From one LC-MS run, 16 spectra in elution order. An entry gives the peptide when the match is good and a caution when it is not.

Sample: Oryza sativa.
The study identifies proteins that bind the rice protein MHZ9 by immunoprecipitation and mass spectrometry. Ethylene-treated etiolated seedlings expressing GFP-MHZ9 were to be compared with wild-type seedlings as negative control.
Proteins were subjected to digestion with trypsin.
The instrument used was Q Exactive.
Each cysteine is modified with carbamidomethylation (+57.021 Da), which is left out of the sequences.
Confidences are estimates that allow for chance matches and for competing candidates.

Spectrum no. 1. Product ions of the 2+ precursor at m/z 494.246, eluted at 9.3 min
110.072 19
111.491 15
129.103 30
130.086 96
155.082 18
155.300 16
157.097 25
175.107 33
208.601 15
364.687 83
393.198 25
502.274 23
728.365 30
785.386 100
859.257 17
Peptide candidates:
1) TTGPEQQAR - 80%
Ions assigned: int. GP at 155.08, a_2 at 175.11, y_6 2+ at 364.69, y_7 2+ at 393.20, y_4 at 502.27, y_6 at 728.37, y_7 at 785.39

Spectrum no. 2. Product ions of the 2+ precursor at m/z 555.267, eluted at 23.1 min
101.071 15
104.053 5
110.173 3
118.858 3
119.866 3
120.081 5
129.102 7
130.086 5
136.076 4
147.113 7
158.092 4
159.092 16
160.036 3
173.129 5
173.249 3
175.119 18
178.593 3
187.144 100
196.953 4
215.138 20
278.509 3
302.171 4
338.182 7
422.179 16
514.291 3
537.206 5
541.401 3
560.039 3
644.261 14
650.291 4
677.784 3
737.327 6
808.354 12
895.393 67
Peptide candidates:
1) TISASIDCSR - 99%
Chemical formula: C43H76N14O18S
Share of listed intensity explained: 66%
Cleavages seen: 7 of 9
Peptide ends: one end was not made by the enzyme
Ions assigned: y_1-NH3 at 158.09, y_1 at 175.12, a_2 at 187.14, b_2 at 215.14, b_3 at 302.17, y_3 at 422.18, y_4 at 537.21, y_5 at 650.29, y_6 at 737.33, y_7 at 808.35, y_8 at 895.39

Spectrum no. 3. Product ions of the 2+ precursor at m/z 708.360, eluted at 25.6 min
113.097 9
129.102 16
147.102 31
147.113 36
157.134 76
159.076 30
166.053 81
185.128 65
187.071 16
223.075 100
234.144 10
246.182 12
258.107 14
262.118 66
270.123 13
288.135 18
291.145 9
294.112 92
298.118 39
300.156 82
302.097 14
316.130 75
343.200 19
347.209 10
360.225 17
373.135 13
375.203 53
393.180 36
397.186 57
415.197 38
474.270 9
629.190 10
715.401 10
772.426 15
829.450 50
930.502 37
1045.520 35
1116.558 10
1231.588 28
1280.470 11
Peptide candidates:
1) IADADTGGGNALNVK - 99%
Chemical formula: C58H98N18O23
Share of listed intensity explained: 40%
Cleavages seen: 10 of 14
Peptide ends: one end was not made by the enzyme
Ions assigned: y_1-H2O at 129.10, y_1 at 147.11, a_2 at 157.13, b_2 at 185.13, y_2 at 246.18, int. ADA at 258.11, b_3 at 300.16, int. DAD at 302.10, y_3-NH3 at 343.20, y_3 at 360.23, int. ADAD at 373.14, y_7 at 715.40, y_8 at 772.43, y_9 at 829.45, y_10 at 930.50, y_11 at 1045.52, y_12 at 1116.56, y_13 at 1231.59

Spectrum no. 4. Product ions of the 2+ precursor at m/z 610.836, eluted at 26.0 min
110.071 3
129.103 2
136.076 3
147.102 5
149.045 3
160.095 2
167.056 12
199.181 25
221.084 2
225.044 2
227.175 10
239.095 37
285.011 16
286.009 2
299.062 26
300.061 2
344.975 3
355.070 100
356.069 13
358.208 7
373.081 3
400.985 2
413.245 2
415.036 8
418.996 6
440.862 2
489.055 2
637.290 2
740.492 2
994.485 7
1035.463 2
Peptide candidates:
1) LIADIEAHPNK - 35%
Ions assigned: imm. H at 110.07, y_1-H2O at 129.10, a_2 at 199.18, b_2 at 227.18, y_3 at 358.21, b_4 at 413.25, y_9 at 994.49

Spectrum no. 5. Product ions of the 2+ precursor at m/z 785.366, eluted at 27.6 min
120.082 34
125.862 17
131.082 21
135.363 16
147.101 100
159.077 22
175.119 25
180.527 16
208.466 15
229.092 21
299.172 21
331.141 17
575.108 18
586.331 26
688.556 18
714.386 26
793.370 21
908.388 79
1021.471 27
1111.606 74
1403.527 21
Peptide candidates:
1) SASTTTIDLSSDESR - 90%
Chemical formula: C61H104N18O30
Share of listed intensity explained: 31%
Cleavages seen: 5 of 14
Protein: Os11g0528300 protein (Os11g0528300, A0A8J8YMW0)
Peptide ends: one end was not made by the enzyme
Ions assigned: a_2 at 131.08, b_2 at 159.08, y_1 at 175.12, y_7 at 793.37, y_8 at 908.39, y_9 at 1021.47

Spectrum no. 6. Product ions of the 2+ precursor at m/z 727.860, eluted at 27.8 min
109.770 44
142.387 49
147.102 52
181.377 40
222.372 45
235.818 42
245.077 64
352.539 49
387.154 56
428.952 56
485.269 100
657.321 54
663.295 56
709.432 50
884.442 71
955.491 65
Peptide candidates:
1) AADELAGSHLDEVK - 60%
Ions assigned: b_4 at 387.15, y_8 at 884.44, y_9 at 955.49

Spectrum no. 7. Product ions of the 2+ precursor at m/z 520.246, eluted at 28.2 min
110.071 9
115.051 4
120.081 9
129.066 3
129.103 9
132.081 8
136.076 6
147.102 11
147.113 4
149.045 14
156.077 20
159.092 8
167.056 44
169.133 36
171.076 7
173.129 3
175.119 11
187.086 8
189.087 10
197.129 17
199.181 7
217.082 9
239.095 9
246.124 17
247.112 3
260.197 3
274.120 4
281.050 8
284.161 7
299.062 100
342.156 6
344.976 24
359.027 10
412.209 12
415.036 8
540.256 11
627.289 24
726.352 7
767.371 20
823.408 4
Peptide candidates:
1) TDPVSPTWH - 99%
Chemical formula: C47H66N12O15
Share of listed intensity explained: 24%
Cleavages seen: 6 of 8
Peptide ends: one end was not made by the enzyme
Ions assigned: imm. H at 110.07, y_1 at 156.08, imm. W at 159.09, a_2 at 189.09, b_2 at 217.08, int. PVS at 284.16, y_2 at 342.16, y_7 2+ at 412.21, y_4 at 540.26, y_5 at 627.29, y_6 at 726.35, y_7 at 823.41

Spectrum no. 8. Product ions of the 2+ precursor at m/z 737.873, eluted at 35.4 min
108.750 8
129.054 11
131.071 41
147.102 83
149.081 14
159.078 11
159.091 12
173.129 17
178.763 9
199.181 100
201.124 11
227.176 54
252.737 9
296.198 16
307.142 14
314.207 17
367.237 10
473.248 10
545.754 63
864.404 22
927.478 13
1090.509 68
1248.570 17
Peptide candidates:
1) LISAPEGIQCVCK - 90%
Chemical formula: C62H107N17O20S2
Share of listed intensity explained: 65%
Cleavages seen: 5 of 12
Peptide ends: one end was not made by the enzyme
Ions assigned: int. IS-CO at 173.13, a_2 at 199.18, int. IS at 201.12, b_2 at 227.18, b_3-H2O at 296.20, y_2 at 307.14, b_3 at 314.21, b_4-H2O at 367.24, y_9 2+ at 545.75, y_7 at 864.40, y_9 at 1090.51, y_11 at 1248.57

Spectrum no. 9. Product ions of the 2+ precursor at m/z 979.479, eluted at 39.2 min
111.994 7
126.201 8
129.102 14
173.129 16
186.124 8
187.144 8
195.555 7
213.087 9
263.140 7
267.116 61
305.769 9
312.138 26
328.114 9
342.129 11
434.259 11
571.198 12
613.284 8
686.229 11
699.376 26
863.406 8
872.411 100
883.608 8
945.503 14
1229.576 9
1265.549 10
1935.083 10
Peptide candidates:
1) ITPDDGGEDLFVHQSSLK - 60%
Ions assigned: y_1-H2O at 129.10, a_2 at 187.14, int. PDD at 328.11, y_4 at 434.26, int. PDDGGE at 571.20, y_6 at 699.38, y_16-H2O 2+ at 863.41, y_16 2+ at 872.41, y_8 at 945.50

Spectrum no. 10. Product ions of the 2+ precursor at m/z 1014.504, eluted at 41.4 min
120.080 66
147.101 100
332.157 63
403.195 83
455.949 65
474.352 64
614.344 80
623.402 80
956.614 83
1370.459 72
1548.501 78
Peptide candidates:
1) SPFALADGPASSAAGNPGEIAK - 60%
Ions assigned: imm. F at 120.08, b_3 at 332.16, b_4 at 403.20, y_6 at 614.34

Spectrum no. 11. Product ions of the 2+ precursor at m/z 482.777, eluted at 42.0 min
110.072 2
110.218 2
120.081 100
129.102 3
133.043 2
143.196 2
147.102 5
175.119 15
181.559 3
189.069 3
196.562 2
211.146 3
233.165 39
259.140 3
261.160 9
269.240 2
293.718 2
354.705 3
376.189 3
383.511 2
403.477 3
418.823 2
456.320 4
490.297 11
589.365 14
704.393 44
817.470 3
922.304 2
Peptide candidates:
1) FLDVTLTR - 99%
Chemical formula: C44H73N11O13
Share of listed intensity explained: 84%
Cleavages seen: 5 of 7
Ions assigned: imm. F at 120.08, y_1 at 175.12, a_2 at 233.17, y_2-NH3 at 259.14, b_2 at 261.16, b_3 at 376.19, y_4 at 490.30, y_5 at 589.37, y_6 at 704.39, y_7 at 817.47

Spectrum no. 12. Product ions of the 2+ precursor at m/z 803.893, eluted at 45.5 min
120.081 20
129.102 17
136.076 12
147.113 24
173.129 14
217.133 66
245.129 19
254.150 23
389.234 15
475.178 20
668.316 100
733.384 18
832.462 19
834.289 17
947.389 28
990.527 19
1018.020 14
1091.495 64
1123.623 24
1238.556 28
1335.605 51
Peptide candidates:
1) ASLPFDDQCAILEK - 90%
Chemical formula: C70H111N17O24S
Share of listed intensity explained: 62%
Cleavages seen: 6 of 13
Peptide ends: one end was not made by the enzyme
Ions assigned: imm. F at 120.08, y_1-H2O at 129.10, y_1 at 147.11, b_3-H2O at 254.15, y_3 at 389.23, int. PFDD at 475.18, y_11 2+ at 668.32, y_6 at 733.38, y_9 at 1091.50, y_10 at 1238.56, y_11 at 1335.61

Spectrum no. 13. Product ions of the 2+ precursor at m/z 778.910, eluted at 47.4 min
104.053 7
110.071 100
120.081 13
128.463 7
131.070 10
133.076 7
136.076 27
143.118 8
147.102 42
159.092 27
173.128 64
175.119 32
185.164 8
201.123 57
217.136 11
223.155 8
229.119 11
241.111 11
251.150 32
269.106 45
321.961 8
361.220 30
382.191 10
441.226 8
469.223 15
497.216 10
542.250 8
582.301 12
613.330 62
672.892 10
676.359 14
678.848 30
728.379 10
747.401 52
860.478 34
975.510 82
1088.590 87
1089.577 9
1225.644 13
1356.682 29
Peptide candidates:
1) TVMHLDLASLDSVR - 99%
Chemical formula: C66H113N19O22S
Share of listed intensity explained: 82%
Cleavages seen: 10 of 13
Protein: Protochlorophyllide reductase A, chloroplastic (PORA, Q7XKF3)
Peptide ends: one end was not made by the enzyme
Ions assigned: imm. M at 104.05, imm. H at 110.07, a_2 at 173.13, y_1 at 175.12, b_2 at 201.12, int. HL-CO at 223.16, int. LD at 229.12, int. MH-CO at 241.11, int. HL at 251.15, int. MH at 269.11, y_3 at 361.22, int. MHL at 382.19, b_8 2+ at 441.23, b_4 at 469.22, int. MHLD at 497.22, b_5 at 582.30, y_11 2+ at 613.33, y_6 at 676.36, y_12 2+ at 678.85, y_13 2+ at 728.38, y_7 at 747.40, y_8 at 860.48, y_9 at 975.51, y_10 at 1088.59, y_11 at 1225.64, y_12 at 1356.68

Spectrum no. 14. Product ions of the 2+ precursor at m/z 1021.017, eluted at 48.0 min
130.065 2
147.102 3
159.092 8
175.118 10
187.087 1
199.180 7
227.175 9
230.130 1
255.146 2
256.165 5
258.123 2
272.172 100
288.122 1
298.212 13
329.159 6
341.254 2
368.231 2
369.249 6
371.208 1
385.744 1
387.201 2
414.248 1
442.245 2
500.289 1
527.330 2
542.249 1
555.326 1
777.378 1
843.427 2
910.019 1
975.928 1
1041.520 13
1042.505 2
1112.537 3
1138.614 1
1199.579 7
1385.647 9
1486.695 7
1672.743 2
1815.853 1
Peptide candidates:
1) ILAAWTGESAPTDLDIDPR - 99%
Chemical formula: C90H141N23O31
Share of listed intensity explained: 90%
Cleavages seen: 13 of 18
Protein: Os02g0779200 protein (Os02g0779200, Q0DX23)
Peptide ends: one end was not made by the enzyme
Ions assigned: imm. W at 159.09, y_1 at 175.12, a_2 at 199.18, b_2 at 227.18, int. AW-CO at 230.13, y_2-NH3 at 255.15, int. LAA at 256.17, int. AW at 258.12, y_2 at 272.17, b_3 at 298.21, int. AAW at 329.16, a_4 at 341.25, b_4 at 369.25, y_3 at 387.20, int. LAAW at 442.25, y_4 at 500.29, a_5 at 527.33, b_5 at 555.33, y_7 at 843.43, y_9 at 1041.52, y_10 at 1112.54, y_11 at 1199.58, y_13 at 1385.65, y_14 at 1486.70

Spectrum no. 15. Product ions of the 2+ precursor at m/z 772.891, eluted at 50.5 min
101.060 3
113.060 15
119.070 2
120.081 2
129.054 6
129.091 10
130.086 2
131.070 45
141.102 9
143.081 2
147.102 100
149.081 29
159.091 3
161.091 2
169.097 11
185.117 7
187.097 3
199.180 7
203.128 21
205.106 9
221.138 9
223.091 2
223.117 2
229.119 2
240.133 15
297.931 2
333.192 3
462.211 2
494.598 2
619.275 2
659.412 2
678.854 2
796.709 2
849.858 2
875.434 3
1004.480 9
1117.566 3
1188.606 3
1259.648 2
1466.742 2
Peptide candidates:
1) STPAAIEWVEQWK - 90%
Chemical formula: C72H105N17O21
Share of listed intensity explained: 9%
Cleavages seen: 7 of 12
Protein: Asparagine synthetase [glutamine-hydrolyzing] 1 (Os03g0291500, Q10MX3)
Peptide ends: one end was not made by the enzyme
Ions assigned: y_1-NH3 at 130.09, imm. W at 159.09, a_2 at 161.09, y_2 at 333.19, y_11 2+ at 678.85, y_6 at 875.43, y_7 at 1004.48, y_8 at 1117.57, y_9 at 1188.61, y_10 at 1259.65

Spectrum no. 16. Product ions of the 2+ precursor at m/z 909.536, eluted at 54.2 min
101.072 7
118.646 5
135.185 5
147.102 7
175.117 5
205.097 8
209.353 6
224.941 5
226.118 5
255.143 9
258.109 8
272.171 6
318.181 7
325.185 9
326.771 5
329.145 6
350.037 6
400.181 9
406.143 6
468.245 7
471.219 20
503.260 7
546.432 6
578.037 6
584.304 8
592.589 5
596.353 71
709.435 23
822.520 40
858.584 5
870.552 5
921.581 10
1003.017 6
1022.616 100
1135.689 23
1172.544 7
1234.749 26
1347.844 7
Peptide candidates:
1) AAQEAIVLPPWVALAIR - 90%
Chemical formula: C86H140N22O21
Share of listed intensity explained: 42%
Cleavages seen: 6 of 16
Protein: Sucrose synthase 2 (SUS2, P30298)
Ions assigned: imm. Q at 101.07, y_1 at 175.12, int. AQE at 329.15, b_4 at 400.18, b_5 at 471.22, b_6 at 584.30, y_9 at 1022.62, y_10 at 1135.69, y_11 at 1234.75, y_12 at 1347.84